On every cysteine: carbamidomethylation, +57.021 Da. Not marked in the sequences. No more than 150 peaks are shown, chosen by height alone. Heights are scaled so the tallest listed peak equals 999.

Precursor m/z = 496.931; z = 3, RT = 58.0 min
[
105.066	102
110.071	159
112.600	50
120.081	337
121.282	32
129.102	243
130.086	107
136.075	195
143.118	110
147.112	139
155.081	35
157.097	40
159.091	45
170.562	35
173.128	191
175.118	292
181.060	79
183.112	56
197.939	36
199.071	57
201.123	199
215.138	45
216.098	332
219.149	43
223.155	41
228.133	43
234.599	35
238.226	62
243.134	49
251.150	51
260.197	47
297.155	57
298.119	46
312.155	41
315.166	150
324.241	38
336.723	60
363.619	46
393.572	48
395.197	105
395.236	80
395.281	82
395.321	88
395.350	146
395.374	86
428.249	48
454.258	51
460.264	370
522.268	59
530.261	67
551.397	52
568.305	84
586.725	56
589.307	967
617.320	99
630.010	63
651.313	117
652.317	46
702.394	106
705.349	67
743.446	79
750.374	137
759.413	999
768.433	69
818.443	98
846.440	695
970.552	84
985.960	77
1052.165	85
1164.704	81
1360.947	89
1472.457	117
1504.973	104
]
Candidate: SQVTNLSGIEWVR (99%)
PTMs: none; Explained intensity: 51%; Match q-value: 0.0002; Protein's organism: Schistosoma mansoni
Peak identities:
175.118	y1
460.264	y3
589.307	y4
702.394	y5
759.413	y6
846.440	y7
216.098	b2
315.166	b3
530.261	b5
199.071	b2-NH3
297.155	b3-H2O
173.128	internal VT-CO
183.112	internal VT-H2O
201.123	internal VT
215.138	internal IE-CO
228.133	internal QV
243.134	internal IE
428.249	internal VTNL
159.091	Imm-W

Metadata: The analysed material came from Schistosoma mansoni. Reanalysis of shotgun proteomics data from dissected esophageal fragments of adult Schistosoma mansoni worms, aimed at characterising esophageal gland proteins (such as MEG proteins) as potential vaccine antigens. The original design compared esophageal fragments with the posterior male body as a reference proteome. Proteins were digested with trypsin. Instrument of acquisition: Q Exactive HF.